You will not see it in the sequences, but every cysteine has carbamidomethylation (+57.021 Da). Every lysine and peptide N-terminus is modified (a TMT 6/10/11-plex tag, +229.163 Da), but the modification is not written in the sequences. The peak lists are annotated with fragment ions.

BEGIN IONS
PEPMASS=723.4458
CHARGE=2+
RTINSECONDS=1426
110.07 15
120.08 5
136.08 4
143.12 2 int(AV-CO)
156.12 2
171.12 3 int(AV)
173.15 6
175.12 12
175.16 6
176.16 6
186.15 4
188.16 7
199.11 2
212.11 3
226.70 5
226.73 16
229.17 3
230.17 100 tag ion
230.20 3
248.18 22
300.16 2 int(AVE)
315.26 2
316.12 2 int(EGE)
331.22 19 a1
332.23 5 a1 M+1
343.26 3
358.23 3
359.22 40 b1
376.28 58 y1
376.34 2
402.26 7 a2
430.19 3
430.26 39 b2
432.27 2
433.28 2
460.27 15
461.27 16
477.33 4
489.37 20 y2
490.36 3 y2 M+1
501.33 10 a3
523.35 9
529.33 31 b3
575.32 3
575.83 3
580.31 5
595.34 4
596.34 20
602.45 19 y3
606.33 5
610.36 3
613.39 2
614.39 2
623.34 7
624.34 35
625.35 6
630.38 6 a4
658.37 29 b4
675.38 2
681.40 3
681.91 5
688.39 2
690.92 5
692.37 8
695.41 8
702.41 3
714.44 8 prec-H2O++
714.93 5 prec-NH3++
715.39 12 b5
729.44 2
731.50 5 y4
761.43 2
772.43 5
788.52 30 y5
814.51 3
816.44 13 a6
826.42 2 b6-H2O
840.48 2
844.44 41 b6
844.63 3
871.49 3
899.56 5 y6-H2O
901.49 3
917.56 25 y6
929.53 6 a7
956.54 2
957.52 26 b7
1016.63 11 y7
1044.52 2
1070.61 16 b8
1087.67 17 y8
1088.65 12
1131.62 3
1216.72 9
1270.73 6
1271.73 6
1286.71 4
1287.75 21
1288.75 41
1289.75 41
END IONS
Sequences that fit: {"EAVEGELLK": 0.99}
Molecular formula: C59[13C]8H114N12[15N]2O20
Intensity explained: 56%
Observed mass: 1444.877 Da
Residues the ladder does not order: none

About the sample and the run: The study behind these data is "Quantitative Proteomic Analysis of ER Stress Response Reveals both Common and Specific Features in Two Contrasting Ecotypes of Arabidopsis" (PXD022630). Sample species: Arabidopsis thaliana. Conditions of this sample: material: whole seedlings. The protease used was trypsin. Mass spectrometer Q Exactive, fragmentation HCD.